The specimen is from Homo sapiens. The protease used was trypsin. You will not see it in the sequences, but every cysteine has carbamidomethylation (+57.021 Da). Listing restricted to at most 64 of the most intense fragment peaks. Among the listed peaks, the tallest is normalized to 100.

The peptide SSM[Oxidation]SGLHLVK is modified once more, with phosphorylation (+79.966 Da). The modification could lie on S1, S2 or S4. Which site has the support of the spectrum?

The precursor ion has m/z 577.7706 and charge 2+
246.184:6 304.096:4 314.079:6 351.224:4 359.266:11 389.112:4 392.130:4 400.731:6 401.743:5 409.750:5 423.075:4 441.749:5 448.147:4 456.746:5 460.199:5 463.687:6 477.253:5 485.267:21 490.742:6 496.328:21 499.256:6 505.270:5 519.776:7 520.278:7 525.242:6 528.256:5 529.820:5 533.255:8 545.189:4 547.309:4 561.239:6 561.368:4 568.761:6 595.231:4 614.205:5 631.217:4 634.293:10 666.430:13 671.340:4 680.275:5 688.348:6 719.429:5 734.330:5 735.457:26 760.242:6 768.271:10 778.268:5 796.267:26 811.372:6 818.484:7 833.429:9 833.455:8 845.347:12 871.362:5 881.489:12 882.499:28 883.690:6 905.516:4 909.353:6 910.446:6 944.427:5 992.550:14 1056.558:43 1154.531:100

The observation of y8^2+ at 490.742 and y7 at 833.429 is consistent with S4 and inconsistent with S2. ion(s): y8^2+ at 490.742 and y7 at 833.429 | fits: S4 | does not fit: S1. The site of modification is S4; the peptide is SSM[Oxidation]S[Phospho]GLHLVK.

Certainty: 99%
Annotated peaks:
* 1154.531 = p
* 882.499 = y8-H3PO4
* 796.267 = b7
* 735.457 = y7-H3PO4
* 496.328 = y4
* 485.267 = y9-H3PO4^2+
* 666.430 = y6
* 359.266 = y3
* 768.271 = a7
* 833.429 = y7
* 568.761 = p-H2O^2+
* 811.372 = b8-H3PO4
* 490.742 = y8^2+
* 909.353 = b8
* 246.184 = y2
* 525.242 = y9-H2O^2+
* 910.446 = b9-H3PO4
* 561.239 = b6-H3PO4
* 944.427 = b9-CH4SO
* 778.268 = b7-H2O
* 441.749 = y8-H3PO4^2+
* 304.096 = b3-H2O
* 448.147 = b5-H3PO4